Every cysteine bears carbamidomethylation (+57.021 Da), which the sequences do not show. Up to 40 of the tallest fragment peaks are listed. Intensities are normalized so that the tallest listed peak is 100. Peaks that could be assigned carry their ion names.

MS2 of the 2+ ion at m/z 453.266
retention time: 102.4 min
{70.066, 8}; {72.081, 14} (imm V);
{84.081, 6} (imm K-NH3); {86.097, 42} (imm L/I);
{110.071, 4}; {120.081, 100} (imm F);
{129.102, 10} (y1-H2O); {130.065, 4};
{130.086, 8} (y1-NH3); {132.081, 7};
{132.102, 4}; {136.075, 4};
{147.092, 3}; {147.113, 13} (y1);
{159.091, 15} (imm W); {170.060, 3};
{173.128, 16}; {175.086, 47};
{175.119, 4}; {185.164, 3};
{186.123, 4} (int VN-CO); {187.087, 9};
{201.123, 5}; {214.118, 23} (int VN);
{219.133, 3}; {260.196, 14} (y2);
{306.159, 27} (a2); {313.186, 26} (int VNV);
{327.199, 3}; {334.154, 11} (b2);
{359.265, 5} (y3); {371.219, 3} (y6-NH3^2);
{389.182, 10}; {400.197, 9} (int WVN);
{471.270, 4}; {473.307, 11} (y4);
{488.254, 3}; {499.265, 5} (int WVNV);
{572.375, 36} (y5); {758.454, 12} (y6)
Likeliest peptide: FWVNVIK 90% or FWVNVLK 5%
Elemental formula: C46H68N10O9; Calculated mass: 904.5171 Da; Share of listed intensity explained: 73%; Bond coverage: 6 of 6; Measured neutral mass: 904.517 Da

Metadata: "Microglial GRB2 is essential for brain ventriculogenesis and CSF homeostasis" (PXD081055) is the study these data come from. The biological source of the sample is Mus musculus. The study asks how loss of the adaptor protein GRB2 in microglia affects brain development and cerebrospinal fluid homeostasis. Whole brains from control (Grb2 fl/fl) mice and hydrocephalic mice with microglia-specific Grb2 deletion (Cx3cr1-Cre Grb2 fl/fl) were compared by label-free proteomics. For digestion, trypsin was used. MS/MS on Q Exactive Plus, fragmentation by HCD.